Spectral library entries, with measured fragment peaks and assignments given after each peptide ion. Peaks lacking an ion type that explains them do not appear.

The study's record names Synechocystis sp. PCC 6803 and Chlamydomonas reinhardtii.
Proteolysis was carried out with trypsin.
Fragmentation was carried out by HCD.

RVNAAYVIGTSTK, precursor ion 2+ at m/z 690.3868
129.102 28 y1-H2O
130.086 17 y1-NH3
136.075 9 imm Y
147.112 35 y1
230.150 13 y2-H2O
248.161 39 y2
335.192 32 y3
387.716 19 b7 2+
436.240 7 y4
444.258 10 b8 2+
472.767 13 b9 2+
475.249 12 y5-H2O
493.260 48 y5
606.344 17 y6
658.334 7 b6-NH3
675.356 46 b6
681.378 51 precursor-H2O 2+
746.427 33 a7
774.423 100 b7
859.513 39 a8
887.506 57 b8
916.530 10 a9
944.528 28 b9
1017.584 25 a10
1027.557 9 b10-H2O
1045.571 31 b10
1104.609 21 a11
1114.592 12 b11-H2O
1132.601 32 b11
1205.662 20 a12
1215.644 10 b12-H2O
1233.655 17 b12
ID confidence: very strong

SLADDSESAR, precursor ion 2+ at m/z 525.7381
173.128 100 a2
175.119 7 y1
201.123 47 b2
316.162 6 y3-NH3
549.262 27 y5
664.287 23 y6
779.313 36 y7
850.351 97 y8
ID confidence: very strong

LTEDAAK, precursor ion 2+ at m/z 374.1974
129.102 26 y1-H2O
147.113 29 y1
187.144 41 a2
218.149 21 y2
289.186 25 y3
404.215 21 y4
533.255 57 y5
634.301 100 y6
ID confidence: very strong

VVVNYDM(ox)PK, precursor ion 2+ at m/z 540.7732
171.149 100 a2
199.144 58 b2
244.166 37 y2
669.287 22 y5
783.332 29 y6
818.402 42 y7-CH4SO
882.401 38 y7
ID confidence: very strong

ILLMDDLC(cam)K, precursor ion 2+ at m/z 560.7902
129.102 15 y1-H2O
199.181 100 a2
227.175 78 b2
307.143 69 y2
650.278 49 y5
781.318 62 y6
894.401 93 y7
1007.487 28 y8
ID confidence: very strong